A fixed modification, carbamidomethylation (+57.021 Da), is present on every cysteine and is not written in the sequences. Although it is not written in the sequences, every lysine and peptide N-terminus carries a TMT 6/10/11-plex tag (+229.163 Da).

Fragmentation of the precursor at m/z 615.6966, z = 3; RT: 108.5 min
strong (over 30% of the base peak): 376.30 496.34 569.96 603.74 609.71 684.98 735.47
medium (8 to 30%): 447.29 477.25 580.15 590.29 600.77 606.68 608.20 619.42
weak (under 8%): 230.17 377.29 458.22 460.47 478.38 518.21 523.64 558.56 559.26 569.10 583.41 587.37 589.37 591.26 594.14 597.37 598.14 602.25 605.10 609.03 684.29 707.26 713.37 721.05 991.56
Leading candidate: FSLPVFAFVMTK (prob. 99%)
Mods: only the fixed ones; Monoisotopic mass: 1844.0676 Da; Intensity explained: 56%; Backbone bonds with an ion: 5 of 11; Taxon: Mus musculus
Assigned peaks: 376.30 y1 | 477.25 y2 | 608.20 y3 | 707.26 y4 | 991.56 b7 | 496.34 b7²⁺ | 569.96 b8²⁺ | 619.42 b9²⁺ | 684.98 b10²⁺ | 590.29 y3-H2O | 447.29 b2-NH3 | 559.26 b3-H2O | 609.71 precursor-H2O³⁺ | 478.38 y2+i | 609.03 y3+i

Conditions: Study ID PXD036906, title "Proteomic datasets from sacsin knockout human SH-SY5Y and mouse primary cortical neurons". The sample under study is from Mus musculus. Digestion enzyme: trypsin. Fragmentation type: CID. Fragment m/z values are accurate only to about 0.5.